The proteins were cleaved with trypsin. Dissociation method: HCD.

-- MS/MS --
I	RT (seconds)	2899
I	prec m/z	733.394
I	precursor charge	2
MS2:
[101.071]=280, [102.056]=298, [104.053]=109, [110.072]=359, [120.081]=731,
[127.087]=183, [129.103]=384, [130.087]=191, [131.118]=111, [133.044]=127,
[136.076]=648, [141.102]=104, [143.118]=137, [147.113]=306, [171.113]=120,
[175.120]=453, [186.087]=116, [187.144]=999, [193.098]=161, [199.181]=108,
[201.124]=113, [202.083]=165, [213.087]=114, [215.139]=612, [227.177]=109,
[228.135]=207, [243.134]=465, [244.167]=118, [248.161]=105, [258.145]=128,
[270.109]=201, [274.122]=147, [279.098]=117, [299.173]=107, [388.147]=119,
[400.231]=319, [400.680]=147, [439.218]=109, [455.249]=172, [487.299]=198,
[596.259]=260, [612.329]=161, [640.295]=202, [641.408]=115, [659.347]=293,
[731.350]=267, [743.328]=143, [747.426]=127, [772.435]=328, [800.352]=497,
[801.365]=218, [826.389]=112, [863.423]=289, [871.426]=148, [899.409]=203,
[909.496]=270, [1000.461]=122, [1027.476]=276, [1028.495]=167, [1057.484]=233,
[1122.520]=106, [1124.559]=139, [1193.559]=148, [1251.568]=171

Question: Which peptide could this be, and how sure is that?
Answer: LEVSQHLGDNVVR 0.99

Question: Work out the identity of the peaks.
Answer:
175.120 → y1 +R
487.299 → y4 +NVV
659.347 → y6 +GD
772.435 → y7 +L
909.496 → y8 +H
455.249 → y8 2+
612.329 → y11 2+ +VSQ
243.134 → b2 +LE
215.139 → a2
101.071 → Q immonium
102.056 → E immonium
110.072 → H immonium